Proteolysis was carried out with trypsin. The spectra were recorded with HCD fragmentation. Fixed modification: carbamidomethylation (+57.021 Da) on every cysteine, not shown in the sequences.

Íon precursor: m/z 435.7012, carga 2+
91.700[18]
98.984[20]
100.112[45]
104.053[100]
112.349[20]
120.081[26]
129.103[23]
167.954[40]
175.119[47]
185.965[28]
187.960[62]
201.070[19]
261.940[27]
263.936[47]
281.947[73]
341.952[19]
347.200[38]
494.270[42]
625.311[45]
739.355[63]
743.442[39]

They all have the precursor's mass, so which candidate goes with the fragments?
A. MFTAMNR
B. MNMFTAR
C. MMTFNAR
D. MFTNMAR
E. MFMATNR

(B)
Series b and y, matched ions: 2 for A, 5 for B, 2 for C, 2 for D and 2 for E.

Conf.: 99%
Assignments: 104.053: immonium M, 120.081: immonium F, 175.119: y1, 347.200: y3, 494.270: y4, 625.311: y5, 739.355: y6